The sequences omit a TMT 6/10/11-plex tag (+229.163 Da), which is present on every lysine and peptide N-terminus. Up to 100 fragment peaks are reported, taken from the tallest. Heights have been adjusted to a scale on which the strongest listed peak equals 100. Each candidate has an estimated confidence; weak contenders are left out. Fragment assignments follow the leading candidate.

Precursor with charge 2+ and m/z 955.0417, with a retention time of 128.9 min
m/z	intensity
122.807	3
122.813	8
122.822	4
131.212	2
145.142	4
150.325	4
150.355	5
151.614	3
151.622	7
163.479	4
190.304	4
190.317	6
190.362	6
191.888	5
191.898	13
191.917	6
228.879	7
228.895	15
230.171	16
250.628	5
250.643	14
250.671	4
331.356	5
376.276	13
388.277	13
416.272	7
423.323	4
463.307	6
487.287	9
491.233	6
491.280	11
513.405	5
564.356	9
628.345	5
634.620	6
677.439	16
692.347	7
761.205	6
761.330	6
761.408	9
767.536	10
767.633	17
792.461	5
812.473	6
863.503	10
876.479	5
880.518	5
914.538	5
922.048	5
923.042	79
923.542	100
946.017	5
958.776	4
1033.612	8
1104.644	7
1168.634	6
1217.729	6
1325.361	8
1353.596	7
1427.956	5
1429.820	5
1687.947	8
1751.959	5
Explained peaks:
230.171 → tag ion
376.276 → y1+
388.277 → a2+
416.272 → b2+
463.307 → y2+
564.356 → y3+
628.345 → b4-CH4SO+
677.439 → y4+
692.347 → b4+
792.461 → y5+
812.473 → b6-CH4SO+
863.503 → y6+
923.042 → precursor-CH4SO++
923.542 → precursor-CH4SO++ 13C
1033.612 → y8+
1104.644 → y9+
1168.634 → b10-CH4SO+
1217.729 → y10+
Leading candidate: SVM[Oxidation]ELAGIADITSK 99%
Elemental formula: C77[13C]8H147N17[15N]2O27S
Mass error: +2.3 ppm
Intensity explained: 52%
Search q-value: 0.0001
Source protein: Small ribosomal subunit protein uS5 (rpsE, A0A2A5L336)
Residues: 114-127
Precursor neutral mass: 1908.069 Da

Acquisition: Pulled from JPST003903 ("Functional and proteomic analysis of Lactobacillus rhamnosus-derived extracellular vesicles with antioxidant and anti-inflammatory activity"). The sample derives from Lacticaseibacillus rhamnosus. The study compares the proteomes of naturally secreted extracellular vesicles (EVs) and artificially generated cell-derived vesicles (CDVs) from a water kefir isolate of Lactobacillus rhamnosus. The vesicle types were also compared in antioxidant and anti-inflammatory cell assays. Six samples were TMT 6-plex labelled and pooled into one LC-MS/MS run. Recorded for this sample: strain: BS-Pro-8 (KCTC 15876BP); material: bacterial vesicles (extracellular vesicles and cell-derived vesicles, pooled); method: TMT 6-plex, nano-LC C18, Orbitrap Exploris 480; tmt channels: extracellular vesicles and cell-derived vesicles. The protein sample was treated with trypsin for digestion. Ions fragmented via HCD.